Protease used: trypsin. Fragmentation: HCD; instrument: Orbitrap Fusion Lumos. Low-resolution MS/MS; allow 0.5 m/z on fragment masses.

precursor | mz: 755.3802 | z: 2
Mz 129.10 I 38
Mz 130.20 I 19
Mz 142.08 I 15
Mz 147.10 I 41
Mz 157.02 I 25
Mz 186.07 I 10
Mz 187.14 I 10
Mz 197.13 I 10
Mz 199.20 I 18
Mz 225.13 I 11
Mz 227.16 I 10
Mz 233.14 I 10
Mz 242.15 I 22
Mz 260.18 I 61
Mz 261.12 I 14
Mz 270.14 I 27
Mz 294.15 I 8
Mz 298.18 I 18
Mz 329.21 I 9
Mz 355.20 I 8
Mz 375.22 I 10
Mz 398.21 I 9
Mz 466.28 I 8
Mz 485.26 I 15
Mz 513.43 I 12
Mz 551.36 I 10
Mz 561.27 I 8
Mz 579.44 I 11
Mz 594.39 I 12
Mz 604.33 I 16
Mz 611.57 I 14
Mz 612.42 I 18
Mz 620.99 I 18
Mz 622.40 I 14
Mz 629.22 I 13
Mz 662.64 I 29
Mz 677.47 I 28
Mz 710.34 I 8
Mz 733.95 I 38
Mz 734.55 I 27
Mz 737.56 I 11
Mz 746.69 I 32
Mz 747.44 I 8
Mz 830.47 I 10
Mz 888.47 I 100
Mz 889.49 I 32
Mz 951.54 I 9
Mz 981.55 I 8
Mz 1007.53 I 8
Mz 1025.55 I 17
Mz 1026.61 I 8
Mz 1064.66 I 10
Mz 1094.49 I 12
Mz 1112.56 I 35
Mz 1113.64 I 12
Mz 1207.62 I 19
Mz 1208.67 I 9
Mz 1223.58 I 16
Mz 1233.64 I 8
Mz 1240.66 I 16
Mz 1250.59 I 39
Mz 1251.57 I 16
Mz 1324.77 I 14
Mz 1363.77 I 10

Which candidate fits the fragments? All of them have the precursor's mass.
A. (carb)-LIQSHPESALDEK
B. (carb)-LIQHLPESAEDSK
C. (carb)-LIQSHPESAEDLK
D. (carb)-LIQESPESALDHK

C, i.e. (carb)-LIQSHPESAEDLK. Count of matched b and y ions: 15 for A, 9 for B, 18 for C and 9 for D.

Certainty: very likely, 85%
Labelled peaks:
ion	m/z
y1	147.10
y2	260.18
y3	375.22
y8	888.47
y9	1025.55
y9^2+	513.43
y10	1112.56
y11	1240.66
y11^2+	620.99
y12^2+	677.47
b1	157.02
b2	270.14
b3	398.21
b4	485.26
b5	622.40
b11	1250.59
b12	1363.77
y9-H2O	1007.53
y11-NH3	1223.58
b5-H2O	604.33
b7-H2O	830.47
b11-NH3	1233.64
a1	129.10
a5	594.39
a2 or y2-H2O	242.15
precursor-H2O^2+	746.69
y8 isotope	889.49
y9 isotope	1026.61
y10 isotope	1113.64
b11 isotope	1251.57